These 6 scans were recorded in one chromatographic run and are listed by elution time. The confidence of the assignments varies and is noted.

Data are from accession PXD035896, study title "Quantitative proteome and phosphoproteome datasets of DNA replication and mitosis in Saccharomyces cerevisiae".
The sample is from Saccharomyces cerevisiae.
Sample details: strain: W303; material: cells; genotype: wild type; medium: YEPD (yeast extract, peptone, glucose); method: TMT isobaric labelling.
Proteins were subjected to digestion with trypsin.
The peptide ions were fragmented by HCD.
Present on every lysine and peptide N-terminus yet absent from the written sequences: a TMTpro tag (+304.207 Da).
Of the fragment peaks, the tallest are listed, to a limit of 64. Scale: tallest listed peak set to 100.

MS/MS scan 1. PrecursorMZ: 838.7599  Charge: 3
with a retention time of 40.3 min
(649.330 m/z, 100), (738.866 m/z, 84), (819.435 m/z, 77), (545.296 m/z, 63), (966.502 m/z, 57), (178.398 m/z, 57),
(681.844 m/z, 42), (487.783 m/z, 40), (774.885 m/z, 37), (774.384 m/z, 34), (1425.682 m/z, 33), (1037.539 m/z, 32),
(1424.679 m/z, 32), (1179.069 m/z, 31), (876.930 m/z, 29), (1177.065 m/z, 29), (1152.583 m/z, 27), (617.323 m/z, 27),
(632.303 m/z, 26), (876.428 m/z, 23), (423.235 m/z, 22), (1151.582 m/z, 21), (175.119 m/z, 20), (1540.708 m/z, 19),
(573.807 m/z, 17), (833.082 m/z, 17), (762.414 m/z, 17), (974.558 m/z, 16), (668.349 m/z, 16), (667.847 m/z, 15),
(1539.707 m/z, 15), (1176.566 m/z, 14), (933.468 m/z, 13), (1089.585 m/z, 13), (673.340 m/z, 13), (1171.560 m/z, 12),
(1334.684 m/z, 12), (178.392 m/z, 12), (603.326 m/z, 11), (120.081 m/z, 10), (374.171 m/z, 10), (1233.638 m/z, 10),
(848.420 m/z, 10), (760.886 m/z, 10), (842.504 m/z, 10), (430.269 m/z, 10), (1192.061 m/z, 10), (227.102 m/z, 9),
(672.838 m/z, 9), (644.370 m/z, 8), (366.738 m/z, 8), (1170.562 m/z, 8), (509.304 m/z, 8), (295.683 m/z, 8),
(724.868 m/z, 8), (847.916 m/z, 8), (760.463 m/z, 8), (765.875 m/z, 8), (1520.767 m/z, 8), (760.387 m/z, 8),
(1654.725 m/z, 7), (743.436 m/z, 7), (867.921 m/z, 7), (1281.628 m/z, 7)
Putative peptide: REAVVDDGSENAFGIPEFTR via the M+1 peak
P(correct): 99%
Alternative assignments: none found
Peak identities: 175.119 -> y1; 423.235 -> y3; 649.330 -> y5; 762.414 -> y6; 819.435 -> y7; 966.502 -> y8; 1037.539 -> y9; 1151.582 -> y10; 1424.679 -> y13; 1539.707 -> y14; 1654.725 -> y15; 295.683 -> b2++; 760.463 -> b4; 430.269 -> b5++; 974.558 -> b6; 487.783 -> b6++; 1089.585 -> b7; 545.296 -> b7++; 573.807 -> b8++; 1233.638 -> b9; 617.323 -> b9++; 681.844 -> b10++; 738.866 -> b11++; 774.384 -> b12++; 847.916 -> b13++; 876.428 -> b14++; 632.303 -> y5-NH3; 644.370 -> b3-NH3; 743.436 -> b4-NH3; 842.504 -> b5-NH3; 672.838 -> b10-H2O++; 765.875 -> b12-NH3++; 867.921 -> b14-NH3++; 227.102 -> internal-PE; 374.171 -> internal-PEF; 120.081 -> imm F; 673.340 -> b10-H2O++ isotope; 774.885 -> b12++ isotope; 848.420 -> b13++ isotope; 876.930 -> b14++ isotope; 1152.583 -> y10 isotope; 1425.682 -> y13 isotope; 1540.708 -> y14 isotope

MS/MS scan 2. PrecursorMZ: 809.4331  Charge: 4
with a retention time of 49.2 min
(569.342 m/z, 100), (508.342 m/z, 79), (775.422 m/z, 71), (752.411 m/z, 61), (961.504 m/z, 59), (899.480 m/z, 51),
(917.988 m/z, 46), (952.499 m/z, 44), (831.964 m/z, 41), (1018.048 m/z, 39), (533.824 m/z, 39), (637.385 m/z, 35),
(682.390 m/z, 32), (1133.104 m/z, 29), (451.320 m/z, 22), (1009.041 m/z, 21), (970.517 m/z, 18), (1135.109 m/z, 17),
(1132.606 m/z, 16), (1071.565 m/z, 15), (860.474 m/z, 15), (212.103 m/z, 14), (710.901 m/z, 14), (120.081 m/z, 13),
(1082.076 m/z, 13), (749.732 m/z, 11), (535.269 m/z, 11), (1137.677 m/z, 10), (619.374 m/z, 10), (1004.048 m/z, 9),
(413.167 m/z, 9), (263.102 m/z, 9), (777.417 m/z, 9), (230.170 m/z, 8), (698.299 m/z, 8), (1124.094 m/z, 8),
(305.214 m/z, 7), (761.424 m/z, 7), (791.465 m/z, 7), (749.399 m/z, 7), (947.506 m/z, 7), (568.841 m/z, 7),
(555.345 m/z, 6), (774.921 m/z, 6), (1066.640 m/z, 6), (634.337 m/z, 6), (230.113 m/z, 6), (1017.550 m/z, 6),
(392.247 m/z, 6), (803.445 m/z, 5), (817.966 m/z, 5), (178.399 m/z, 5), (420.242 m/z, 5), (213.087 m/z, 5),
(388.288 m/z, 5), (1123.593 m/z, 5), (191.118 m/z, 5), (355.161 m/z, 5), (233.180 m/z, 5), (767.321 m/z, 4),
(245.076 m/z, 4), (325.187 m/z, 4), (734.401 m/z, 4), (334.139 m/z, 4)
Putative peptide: DDVKAPEGELGDSLQTAFDEGK via the M+1 peak
P(correct): 99%
Alternative assignments: none found
Peak identities: 451.320 -> y1; 508.342 -> y2; 637.385 -> y3; 752.411 -> y4; 899.480 -> y5; 970.517 -> y6; 1071.565 -> y7; 420.242 -> b1; 535.269 -> b2; 634.337 -> b3; 1066.640 -> b4; 533.824 -> b4++; 1137.677 -> b5; 569.342 -> b5++; 682.390 -> b7++; 710.901 -> b8++; 775.422 -> b9++; 831.964 -> b10++; 860.474 -> b11++; 917.988 -> b12++; 961.504 -> b13++; 1018.048 -> b14++; 1082.076 -> b15++; 1132.606 -> b16++; 619.374 -> y3-H2O; 734.401 -> y4-H2O; 952.499 -> y6-H2O; 1009.041 -> b14-H2O++; 1123.593 -> b16-H2O++; 1124.094 -> b16-NH3++; 392.247 -> a1; 212.103 -> internal-QT-H2O; 230.113 -> internal-QT; 245.076 -> internal-DE; 263.102 -> internal-FD; 334.139 -> internal-AFD; 355.161 -> internal-APEG; 413.167 -> internal-PEGE; 120.081 -> imm F; 305.214 -> tag ion; 1133.104 -> b16++ isotope

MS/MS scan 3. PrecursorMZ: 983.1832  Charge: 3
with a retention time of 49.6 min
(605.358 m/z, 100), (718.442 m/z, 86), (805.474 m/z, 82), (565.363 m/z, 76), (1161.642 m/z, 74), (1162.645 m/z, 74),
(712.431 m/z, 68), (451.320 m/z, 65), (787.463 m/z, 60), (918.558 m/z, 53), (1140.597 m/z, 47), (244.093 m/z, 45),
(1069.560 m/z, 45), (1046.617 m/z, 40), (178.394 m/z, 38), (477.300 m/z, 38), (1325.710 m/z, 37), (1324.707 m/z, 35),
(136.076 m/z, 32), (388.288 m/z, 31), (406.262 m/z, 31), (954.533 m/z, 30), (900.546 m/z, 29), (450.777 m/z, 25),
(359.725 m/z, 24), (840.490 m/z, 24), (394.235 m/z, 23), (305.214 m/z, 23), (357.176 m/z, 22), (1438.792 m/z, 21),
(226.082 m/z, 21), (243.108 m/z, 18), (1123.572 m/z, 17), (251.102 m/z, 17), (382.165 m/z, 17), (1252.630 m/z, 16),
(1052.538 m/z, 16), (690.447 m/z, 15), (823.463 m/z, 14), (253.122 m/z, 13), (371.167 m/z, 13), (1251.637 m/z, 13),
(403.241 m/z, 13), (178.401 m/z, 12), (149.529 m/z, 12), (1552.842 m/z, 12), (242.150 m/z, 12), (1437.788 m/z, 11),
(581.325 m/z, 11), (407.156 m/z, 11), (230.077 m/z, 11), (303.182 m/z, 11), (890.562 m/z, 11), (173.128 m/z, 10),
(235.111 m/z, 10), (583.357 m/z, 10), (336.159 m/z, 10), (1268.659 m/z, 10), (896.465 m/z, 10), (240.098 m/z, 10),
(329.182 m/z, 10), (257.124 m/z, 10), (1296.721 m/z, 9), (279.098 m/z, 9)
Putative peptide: TAQLSLQDYLNQQAN(deam)NQFNK
P(correct): 85%
Alternative assignments: TAQLSLQDYLNQQANN(deam)QFNK (10%)
Localization is not certain.
Peak identities for the first candidate: 451.320 -> y1; 565.363 -> y2; 712.431 -> y3; 840.490 -> y4; 954.533 -> y5; 1069.560 -> y6; 1140.597 -> y7; 1268.659 -> y8; 406.262 -> b1; 477.300 -> b2; 605.358 -> b3; 718.442 -> b4; 805.474 -> b5; 918.558 -> b6; 1046.617 -> b7; 1161.642 -> b8; 1324.707 -> b9; 1437.788 -> b10; 823.463 -> y4-NH3; 1052.538 -> y6-NH3; 1123.572 -> y7-NH3; 1251.637 -> y8-NH3; 787.463 -> b5-H2O; 900.546 -> b6-H2O; 690.447 -> a4; 890.562 -> a6; 1296.721 -> a9; 230.077 -> internal-N(deam)N; 242.150 -> internal-QL; 243.108 -> internal-NQ; 244.093 -> internal-QD; 251.102 -> internal-DY-CO; 257.124 -> internal-QQ; 279.098 -> internal-DY; 329.182 -> internal-QLS; 357.176 -> internal-LQD; 371.167 -> internal-NQQ; 407.156 -> internal-QDY; 136.076 -> imm Y; 305.214 -> tag ion; 1162.645 -> b8 isotope; 1252.630 -> y8-NH3 isotope; 1325.710 -> b9 isotope

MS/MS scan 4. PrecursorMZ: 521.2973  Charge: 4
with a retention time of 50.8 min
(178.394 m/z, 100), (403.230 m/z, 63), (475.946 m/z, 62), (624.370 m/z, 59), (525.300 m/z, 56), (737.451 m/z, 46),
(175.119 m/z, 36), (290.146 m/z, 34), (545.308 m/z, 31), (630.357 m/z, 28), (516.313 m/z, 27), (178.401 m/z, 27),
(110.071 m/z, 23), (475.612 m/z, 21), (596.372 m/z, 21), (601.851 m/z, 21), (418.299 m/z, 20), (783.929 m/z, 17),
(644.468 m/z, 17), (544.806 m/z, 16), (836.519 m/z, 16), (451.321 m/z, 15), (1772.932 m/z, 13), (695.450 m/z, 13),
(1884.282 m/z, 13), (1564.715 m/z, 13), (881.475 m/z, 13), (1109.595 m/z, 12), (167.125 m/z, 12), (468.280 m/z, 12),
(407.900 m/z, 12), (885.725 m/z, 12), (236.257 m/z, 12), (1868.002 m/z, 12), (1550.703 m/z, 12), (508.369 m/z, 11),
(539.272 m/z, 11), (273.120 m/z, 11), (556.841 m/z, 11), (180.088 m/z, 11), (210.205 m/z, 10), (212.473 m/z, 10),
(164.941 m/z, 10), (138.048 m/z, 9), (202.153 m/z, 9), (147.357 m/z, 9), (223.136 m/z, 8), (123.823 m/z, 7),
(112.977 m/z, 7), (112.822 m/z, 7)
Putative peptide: YGVIVHDIAT(-h2o)PNLIDR
P(correct): 85%
Alternative assignments: none of these (15%)
Peak identities: 175.119 -> y1; 290.146 -> y2; 403.230 -> y3; 516.313 -> y4; 630.357 -> y5; 881.475 -> y8; 1109.595 -> y10; 468.280 -> b1; 525.300 -> b2; 624.370 -> b3; 737.451 -> b4; 836.519 -> b5; 544.806 -> b7++; 783.929 -> b12++; 273.120 -> y2-NH3; 596.372 -> a3; 110.071 -> imm H

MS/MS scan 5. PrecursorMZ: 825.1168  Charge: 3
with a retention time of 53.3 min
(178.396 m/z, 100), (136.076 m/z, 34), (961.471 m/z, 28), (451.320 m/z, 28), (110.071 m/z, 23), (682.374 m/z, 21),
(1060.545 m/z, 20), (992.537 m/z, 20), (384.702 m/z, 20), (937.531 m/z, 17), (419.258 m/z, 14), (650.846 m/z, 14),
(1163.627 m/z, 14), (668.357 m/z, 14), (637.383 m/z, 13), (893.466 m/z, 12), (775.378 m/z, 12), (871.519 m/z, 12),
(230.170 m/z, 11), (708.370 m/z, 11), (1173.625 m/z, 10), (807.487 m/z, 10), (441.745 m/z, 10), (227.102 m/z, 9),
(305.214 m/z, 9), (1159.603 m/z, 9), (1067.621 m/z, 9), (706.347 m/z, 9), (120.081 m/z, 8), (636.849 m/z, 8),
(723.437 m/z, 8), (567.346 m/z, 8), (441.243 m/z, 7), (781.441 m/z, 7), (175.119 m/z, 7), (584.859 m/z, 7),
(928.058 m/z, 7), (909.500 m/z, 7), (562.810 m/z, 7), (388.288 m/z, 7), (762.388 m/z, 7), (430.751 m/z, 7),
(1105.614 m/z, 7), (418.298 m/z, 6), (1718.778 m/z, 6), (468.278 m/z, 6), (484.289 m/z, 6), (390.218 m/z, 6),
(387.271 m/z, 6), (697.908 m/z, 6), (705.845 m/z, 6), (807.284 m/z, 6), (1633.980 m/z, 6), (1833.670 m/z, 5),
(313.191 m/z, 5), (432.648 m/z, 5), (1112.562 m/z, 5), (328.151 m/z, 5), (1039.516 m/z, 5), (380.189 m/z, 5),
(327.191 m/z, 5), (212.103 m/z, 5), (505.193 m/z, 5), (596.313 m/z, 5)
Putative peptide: TFDLQSDANNILAQGEK via the M+1 peak
P(correct): 80%
Alternative assignments: none of these (20%)
Peak identities: 451.320 -> y1; 637.383 -> y3; 668.357 -> b3; 781.441 -> b4; 909.500 -> b5; 120.081 -> imm F; 305.214 -> tag ion

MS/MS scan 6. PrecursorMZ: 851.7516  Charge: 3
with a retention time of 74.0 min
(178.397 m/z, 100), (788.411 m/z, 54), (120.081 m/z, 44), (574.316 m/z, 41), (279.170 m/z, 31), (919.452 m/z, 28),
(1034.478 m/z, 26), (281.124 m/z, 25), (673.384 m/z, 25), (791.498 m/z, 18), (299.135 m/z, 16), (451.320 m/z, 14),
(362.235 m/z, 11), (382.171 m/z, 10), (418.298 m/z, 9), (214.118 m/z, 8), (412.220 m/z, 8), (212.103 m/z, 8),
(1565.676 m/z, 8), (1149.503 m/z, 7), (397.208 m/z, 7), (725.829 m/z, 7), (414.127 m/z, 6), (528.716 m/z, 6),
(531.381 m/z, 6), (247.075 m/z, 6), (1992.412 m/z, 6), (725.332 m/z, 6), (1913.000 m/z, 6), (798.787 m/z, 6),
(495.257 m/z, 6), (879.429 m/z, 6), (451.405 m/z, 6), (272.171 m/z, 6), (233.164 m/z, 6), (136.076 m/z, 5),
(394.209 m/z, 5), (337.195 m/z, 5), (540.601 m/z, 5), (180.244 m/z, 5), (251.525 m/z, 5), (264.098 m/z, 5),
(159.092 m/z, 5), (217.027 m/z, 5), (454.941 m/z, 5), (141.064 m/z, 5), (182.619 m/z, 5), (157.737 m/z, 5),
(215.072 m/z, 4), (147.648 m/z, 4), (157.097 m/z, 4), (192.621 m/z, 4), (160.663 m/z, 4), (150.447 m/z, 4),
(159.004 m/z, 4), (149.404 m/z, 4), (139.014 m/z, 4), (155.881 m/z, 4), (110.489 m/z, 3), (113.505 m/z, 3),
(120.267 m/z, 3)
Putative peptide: GPDVDMDN(deam)SNVDVVTPNSIFI
P(correct): 80%
Alternative assignments: none of these (20%)
Peak identities: 279.170 -> y2; 362.235 -> b1; 574.316 -> b3; 673.384 -> b4; 788.411 -> b5; 919.452 -> b6; 1034.478 -> b7; 1149.503 -> b8; 281.124 -> internal-PNS-H2O; 299.135 -> internal-PNS; 412.220 -> internal-VTPN; 120.081 -> imm F